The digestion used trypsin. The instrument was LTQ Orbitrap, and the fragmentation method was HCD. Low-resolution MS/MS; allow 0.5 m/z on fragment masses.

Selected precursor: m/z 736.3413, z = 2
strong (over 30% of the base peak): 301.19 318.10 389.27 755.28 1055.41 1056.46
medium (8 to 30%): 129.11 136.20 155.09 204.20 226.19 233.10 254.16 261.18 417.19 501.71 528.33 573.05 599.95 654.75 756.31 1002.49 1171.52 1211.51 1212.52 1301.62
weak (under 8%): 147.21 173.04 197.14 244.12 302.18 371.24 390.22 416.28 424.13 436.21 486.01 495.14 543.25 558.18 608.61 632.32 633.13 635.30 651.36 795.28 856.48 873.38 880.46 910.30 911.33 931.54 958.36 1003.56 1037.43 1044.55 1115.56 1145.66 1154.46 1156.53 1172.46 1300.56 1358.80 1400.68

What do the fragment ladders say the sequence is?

Since the precursor at m/z 736.3413 has charge 2+, its neutral mass is 1470.668 Da.

y series | from C-terminus | start H2O + H+ (19.018):
y1 147.21: +128.19 = K/Q
y2 204.20: +56.99 = G
y3 301.19: +96.99 = P
y4 416.28: +115.09 = D
y6 632.32: +216.04 = a gap (could be D + T, or E + S, in either order)
y7 795.28: +162.96 = Y
y8 958.36: +163.08 = Y
y9 1055.41: +97.05 = P
y 1211.51: +156.10 = a gap (could be R, or G + V, in either order)
MH+ - last y ion: 260.17 = a gap (could be E + M, or F + L/I, or L/I + M(+15.99), or P + Y, in either order)

b series, N-terminal end first, starting from the mass of a proton (1.007):
b2 261.18: +260.17 = a gap (could be E + M, or F + L/I, or L/I + M(+15.99), or P + Y, in either order)
b3 318.10: +56.92 = G
b4 417.19: +99.09 = V
b 1171.52: +754.33 = a gap of unknown composition
Mass difference, last b ion to MH+ minus H2O: 282.14 = a gap of unknown composition

From these steps alone: <260.17>GVPYY<216.04>DPG(K/Q).

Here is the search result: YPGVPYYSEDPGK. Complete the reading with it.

YP weighs 260.116, for the gap of 260.17.
SE weighs 216.075, for the gap of 216.04.
Whole peptide: calculated 1470.667 Da, measured 1470.668.

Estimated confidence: 0.99
Ions assigned: [(129.11, "y1-H2O"), (147.21, "y1"), (204.20, "y2"), (233.10, "a2"), (244.12, "b2-NH3"), (261.18, "b2"), (301.19, "y3"), (318.10, "b3"), (389.27, "y7-H2O++ or a4"), (416.28, "y4"), (417.19, "b4"), (528.33, "y9++"), (632.32, "y6"), (654.75, "y12++"), (795.28, "y7"), (958.36, "y8"), (1037.43, "y9-H2O"), (1055.41, "y9"), (1171.52, "b10"), (1172.46, "b10 iso1"), (1211.51, "y11"), (1212.52, "y11 iso1")]